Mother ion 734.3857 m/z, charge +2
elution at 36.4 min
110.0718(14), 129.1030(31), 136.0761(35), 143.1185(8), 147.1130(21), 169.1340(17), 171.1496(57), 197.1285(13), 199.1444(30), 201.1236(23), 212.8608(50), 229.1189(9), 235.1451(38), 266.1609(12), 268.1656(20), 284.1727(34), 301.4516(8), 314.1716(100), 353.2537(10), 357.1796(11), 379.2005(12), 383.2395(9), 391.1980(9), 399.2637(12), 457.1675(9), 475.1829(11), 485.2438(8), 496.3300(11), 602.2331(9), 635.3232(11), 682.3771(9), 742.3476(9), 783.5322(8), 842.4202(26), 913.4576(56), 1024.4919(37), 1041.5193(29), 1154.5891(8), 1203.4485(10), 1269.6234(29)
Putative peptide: VVDIQAC[Carbamidomethyl]ADIVHK [99%]
Calculated monoisotopic mass: 1466.7551 Da
Mass error: +1.2 ppm
Intensity explained: 66%
Cleavages seen: 10 of 12
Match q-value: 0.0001
Measured neutral mass: 1466.757 Da
Residues whose order the peaks leave open: A8-D9
Fragment assignments:
110.0718,H immonium
129.1030,y1-H2O
147.1130,y1
171.1496,a2
199.1444,b2
201.1236,int DI-CO
229.1189,int DI
266.1609,y2-H2O
284.1727,y2
314.1716,b3
357.1796,int DIQ
383.2395,y3
496.3300,y4
635.3232,y11++
682.3771,y6
842.4202,y7
913.4576,y8
1024.4919,y9-NH3
1041.5193,y9
1154.5891,y10
1269.6234,y11

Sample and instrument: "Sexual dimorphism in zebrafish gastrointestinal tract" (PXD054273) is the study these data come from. Species: Danio rerio. GI tract homogenized in 1% SDS with sonication; proteins run ~2 cm into 12% SDS-PAGE, in-gel reduction, alkylation and trypsin digestion; peptides extracted with formic acid/acetonitrile; label-free LC-MS/MS on Q Exactive HF. Conditions of this sample: material: gastrointestinal tract. The digestion used trypsin. MS2 spectra: HCD, acquired on Q Exactive HF.